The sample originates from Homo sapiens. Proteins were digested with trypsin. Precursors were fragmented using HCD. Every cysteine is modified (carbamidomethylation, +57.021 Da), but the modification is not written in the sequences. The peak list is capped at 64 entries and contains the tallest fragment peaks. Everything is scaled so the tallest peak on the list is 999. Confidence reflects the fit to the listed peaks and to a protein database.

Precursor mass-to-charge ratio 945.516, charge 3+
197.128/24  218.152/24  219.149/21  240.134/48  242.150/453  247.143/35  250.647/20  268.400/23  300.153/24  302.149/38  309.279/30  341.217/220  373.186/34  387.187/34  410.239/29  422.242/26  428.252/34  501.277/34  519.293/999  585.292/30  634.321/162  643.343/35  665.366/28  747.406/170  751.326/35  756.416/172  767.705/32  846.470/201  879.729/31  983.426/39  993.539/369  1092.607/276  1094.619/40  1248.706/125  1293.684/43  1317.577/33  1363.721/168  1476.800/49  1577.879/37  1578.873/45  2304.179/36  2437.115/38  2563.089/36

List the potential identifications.
(carb)-VVVSTNIAETSLTIDGVVFVIDPGFAK
P(correct): 99%

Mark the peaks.
y2 (218.152), internal VF-CO (219.149), b2 (242.150), internal VF (247.143), internal PGF (302.149), b3 (341.217), internal PGFA (373.186), internal TIDG (387.187), b4-H2O (410.239), y4 (422.242), b4 (428.252), y5 (519.293), y6 (634.321), b6 (643.343), y7 (747.406), b7 (756.416), y8 (846.470), y9 (993.539), y10 (1092.607), y12 (1248.706), y13 (1363.721), y14 (1476.800), y15 (1577.879), y15 M+1 (1578.873)